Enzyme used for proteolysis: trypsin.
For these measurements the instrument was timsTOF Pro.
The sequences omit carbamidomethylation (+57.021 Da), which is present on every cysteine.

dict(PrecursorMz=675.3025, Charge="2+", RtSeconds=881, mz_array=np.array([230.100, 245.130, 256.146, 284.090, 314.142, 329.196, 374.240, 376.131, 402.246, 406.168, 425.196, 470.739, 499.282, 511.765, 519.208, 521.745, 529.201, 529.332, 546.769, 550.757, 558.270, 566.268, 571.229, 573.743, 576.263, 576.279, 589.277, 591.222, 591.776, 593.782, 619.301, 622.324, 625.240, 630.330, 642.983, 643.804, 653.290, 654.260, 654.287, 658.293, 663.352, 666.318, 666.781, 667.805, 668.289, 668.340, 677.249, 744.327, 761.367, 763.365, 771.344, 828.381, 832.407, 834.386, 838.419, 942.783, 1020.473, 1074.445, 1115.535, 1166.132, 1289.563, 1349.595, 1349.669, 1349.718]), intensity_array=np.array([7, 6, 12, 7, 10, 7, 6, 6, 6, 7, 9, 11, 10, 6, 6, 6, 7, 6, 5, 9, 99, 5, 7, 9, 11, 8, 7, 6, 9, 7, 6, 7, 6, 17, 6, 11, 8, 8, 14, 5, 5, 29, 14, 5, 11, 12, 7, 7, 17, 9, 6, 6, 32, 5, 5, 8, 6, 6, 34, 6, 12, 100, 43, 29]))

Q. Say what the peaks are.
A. 1349.595 precursor, 558.270 y9^2, 1115.535 y9, 832.407 y7, 761.367 y6, 630.330 y5, 571.229 b5-H2O, 402.246 y3

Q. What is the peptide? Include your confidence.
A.
1. SM[Oxidation]PWAMNNINR | 0.90

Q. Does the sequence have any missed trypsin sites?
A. None were missed.

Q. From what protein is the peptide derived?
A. NADH dehydrogenase (Quinone) (Amuc_1612, B2ULY8), residues 356 to 366.